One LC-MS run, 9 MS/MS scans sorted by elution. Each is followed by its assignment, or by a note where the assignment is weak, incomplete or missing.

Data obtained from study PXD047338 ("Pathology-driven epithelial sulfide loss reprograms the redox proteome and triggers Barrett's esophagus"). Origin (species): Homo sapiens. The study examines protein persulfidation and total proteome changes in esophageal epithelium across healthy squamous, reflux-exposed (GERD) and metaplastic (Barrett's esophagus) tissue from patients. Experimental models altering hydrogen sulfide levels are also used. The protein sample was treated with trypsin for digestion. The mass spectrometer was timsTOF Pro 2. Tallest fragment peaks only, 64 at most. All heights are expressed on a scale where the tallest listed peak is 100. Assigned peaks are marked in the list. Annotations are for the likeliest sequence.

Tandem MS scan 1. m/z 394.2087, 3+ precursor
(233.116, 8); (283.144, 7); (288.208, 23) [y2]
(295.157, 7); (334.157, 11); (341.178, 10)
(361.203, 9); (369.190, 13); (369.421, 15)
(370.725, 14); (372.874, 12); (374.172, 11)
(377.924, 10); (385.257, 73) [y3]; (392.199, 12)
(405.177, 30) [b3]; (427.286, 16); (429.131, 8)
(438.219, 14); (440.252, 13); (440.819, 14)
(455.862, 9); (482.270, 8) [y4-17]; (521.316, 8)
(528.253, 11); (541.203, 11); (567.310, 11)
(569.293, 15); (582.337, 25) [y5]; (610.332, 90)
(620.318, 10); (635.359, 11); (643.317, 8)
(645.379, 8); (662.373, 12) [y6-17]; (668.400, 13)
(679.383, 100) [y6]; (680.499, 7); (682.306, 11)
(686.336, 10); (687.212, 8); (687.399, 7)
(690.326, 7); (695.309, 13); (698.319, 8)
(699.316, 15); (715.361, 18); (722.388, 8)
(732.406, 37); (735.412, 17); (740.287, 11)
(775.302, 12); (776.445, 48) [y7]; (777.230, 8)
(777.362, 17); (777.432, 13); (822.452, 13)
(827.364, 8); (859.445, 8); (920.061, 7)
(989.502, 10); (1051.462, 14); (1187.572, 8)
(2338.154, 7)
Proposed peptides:
1. KEM[Oxidation]PPT[Dehydrated]NPIR (prob. 90%)
Mods: oxidation on M3 and dehydration on T6
Precursor error: -2.3 ppm
Cleavages seen: 5 of 9

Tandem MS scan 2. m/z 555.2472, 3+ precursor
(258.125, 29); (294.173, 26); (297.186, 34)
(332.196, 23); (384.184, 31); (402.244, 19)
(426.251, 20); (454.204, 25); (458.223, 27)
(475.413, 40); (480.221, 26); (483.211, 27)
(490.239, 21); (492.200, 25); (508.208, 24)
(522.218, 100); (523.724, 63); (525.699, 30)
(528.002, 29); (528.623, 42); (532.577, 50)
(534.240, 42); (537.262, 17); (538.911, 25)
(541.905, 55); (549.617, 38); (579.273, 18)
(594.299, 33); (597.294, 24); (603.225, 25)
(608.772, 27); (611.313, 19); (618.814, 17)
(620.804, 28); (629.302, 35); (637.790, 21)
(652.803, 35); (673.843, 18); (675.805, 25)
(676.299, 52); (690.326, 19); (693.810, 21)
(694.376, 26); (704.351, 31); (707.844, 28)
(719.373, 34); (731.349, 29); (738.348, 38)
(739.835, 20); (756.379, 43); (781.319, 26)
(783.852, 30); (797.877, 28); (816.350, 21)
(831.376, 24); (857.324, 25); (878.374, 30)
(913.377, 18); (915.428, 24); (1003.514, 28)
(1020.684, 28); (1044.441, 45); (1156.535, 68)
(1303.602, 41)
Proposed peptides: none found

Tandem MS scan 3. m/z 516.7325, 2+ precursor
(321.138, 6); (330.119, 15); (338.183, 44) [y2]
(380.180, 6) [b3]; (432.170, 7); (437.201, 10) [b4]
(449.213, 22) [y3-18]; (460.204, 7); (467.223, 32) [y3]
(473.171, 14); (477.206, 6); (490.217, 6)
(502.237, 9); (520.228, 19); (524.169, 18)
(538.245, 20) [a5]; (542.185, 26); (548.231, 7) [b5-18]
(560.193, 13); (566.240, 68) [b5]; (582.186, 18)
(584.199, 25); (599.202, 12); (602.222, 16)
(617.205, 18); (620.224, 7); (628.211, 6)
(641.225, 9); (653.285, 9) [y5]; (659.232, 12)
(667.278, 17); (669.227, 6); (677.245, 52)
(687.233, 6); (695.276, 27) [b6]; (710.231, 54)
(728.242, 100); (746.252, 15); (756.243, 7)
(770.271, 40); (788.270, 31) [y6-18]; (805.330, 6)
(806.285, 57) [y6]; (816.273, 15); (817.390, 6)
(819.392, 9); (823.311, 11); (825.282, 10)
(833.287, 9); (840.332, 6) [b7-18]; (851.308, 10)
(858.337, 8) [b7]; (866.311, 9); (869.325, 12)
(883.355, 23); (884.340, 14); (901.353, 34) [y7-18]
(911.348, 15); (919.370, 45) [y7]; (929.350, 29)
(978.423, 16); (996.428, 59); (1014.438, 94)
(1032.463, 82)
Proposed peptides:
1. LLEGEEYR with an aluminium ion in place of three protons (+23.958 Da) (unlocalised) (prob. 90%)

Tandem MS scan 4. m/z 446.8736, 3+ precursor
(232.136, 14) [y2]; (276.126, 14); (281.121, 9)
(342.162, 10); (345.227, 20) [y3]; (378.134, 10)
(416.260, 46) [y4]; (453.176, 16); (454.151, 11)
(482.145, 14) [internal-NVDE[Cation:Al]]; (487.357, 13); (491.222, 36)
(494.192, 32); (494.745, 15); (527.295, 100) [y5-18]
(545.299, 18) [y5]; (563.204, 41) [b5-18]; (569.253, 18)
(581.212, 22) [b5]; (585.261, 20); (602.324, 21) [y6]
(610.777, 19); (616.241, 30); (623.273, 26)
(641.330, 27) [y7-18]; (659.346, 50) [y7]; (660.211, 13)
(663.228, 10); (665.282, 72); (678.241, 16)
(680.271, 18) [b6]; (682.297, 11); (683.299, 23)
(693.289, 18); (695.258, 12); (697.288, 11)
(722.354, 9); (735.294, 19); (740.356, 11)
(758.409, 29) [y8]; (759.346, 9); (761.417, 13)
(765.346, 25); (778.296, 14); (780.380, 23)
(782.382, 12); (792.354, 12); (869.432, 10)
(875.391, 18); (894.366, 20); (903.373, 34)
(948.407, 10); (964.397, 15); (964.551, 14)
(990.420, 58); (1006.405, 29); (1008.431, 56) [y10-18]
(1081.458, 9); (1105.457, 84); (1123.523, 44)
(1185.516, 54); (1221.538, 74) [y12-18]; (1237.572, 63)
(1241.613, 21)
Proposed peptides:
1. VNVDEVGGEALGR + an aluminium ion in place of three protons (+23.958 Da) (site open) (prob. 90%)

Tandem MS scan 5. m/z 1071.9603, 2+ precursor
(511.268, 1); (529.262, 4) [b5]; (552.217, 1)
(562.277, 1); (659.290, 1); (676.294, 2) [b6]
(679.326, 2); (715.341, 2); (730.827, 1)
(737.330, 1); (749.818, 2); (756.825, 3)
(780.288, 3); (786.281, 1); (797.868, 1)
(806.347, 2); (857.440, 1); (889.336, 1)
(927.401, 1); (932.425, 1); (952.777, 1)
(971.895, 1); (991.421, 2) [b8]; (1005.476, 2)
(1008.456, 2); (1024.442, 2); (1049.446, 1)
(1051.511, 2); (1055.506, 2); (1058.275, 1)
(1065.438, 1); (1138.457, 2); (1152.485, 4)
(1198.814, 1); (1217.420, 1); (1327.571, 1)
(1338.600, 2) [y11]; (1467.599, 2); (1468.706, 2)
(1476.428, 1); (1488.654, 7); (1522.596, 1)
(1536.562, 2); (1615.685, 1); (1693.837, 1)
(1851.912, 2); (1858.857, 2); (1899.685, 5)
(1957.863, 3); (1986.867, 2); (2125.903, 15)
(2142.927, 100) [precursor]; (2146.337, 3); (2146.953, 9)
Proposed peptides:
1. SVNEVM[Oxidation]EWM[Dioxidation]NNVMNAQAK (prob. 20%)
2. SVNEVM[Oxidation]EWMNNVM[Dioxidation]NAQAK (prob. 10%)
Positional isomers that this scan does not fully resolve.

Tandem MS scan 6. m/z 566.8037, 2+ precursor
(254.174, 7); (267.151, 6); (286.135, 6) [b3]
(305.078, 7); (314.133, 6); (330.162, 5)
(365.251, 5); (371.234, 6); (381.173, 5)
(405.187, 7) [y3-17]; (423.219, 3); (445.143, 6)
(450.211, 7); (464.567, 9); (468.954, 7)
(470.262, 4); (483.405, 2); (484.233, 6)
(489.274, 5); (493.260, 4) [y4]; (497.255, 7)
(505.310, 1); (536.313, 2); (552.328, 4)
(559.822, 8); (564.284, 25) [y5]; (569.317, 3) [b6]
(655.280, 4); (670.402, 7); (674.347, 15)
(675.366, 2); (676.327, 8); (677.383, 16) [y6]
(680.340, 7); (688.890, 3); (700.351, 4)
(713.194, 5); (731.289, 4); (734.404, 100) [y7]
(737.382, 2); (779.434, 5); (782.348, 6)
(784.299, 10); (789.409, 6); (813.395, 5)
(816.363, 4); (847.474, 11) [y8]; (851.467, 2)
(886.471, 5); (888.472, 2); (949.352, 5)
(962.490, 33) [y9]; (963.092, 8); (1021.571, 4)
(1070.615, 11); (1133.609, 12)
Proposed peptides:
1. VADIGLAAW[Trp->Kynurenin]GR (prob. 85%)
Mods: oxidation to kynurenine on W9
Precursor error: -9.5 ppm
Cleavages seen: 6 of 10

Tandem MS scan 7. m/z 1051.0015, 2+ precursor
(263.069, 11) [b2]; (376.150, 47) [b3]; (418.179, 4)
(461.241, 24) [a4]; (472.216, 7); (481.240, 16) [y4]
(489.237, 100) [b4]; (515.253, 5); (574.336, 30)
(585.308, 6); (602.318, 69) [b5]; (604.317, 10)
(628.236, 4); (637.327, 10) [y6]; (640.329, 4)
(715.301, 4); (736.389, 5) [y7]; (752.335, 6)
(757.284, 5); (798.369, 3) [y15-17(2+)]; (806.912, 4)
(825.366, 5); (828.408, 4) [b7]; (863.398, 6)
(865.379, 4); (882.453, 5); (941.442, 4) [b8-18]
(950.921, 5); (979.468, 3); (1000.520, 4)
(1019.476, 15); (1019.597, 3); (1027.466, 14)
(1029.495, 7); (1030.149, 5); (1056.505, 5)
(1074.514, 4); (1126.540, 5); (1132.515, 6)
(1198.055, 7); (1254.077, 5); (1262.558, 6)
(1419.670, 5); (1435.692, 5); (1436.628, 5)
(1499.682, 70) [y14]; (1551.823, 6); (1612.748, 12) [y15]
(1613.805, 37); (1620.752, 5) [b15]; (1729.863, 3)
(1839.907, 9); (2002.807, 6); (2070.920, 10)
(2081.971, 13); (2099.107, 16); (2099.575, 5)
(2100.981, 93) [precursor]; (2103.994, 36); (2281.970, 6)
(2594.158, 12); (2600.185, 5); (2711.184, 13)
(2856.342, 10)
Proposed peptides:
1. DM[Oxidation]IILPEMVGSM[Dioxidation]VGVYNGK (prob. 35%)

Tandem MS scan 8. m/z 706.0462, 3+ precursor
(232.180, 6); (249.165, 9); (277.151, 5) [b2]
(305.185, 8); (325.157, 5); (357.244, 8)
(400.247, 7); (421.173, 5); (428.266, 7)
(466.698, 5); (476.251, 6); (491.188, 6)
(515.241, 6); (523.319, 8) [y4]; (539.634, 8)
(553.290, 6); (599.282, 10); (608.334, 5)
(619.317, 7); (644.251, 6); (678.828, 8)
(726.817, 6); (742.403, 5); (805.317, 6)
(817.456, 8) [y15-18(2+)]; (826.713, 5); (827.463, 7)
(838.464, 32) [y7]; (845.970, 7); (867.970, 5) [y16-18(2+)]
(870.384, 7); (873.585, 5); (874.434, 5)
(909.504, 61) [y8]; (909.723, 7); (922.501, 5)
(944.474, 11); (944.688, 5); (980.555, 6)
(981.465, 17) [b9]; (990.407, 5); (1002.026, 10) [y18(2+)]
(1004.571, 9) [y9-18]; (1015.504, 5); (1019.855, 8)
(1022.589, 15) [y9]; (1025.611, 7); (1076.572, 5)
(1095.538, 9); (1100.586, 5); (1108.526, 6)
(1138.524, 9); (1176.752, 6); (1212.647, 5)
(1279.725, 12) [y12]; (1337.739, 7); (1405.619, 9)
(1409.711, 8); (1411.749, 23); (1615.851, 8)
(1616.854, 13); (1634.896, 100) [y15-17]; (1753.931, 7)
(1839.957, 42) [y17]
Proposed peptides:
1. LYSTW[Oxidation]IGGSILASLDTFKK (prob. 35%)

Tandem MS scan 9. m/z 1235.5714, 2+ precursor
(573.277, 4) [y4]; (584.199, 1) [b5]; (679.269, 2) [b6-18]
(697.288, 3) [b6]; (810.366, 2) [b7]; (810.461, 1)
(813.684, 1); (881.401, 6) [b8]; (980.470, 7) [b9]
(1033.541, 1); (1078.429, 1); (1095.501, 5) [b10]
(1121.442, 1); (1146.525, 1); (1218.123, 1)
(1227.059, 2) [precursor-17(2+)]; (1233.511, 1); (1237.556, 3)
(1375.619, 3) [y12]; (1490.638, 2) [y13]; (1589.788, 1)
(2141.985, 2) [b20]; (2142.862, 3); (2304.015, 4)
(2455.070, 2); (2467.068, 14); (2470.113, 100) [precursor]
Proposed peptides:
1. M[Oxidation]GYTDILAVDPDEPVHGAPFYF (prob. 90%)
Mods: oxidation on M1
Precursor error: +3.4 ppm
Cleavages seen: 8 of 21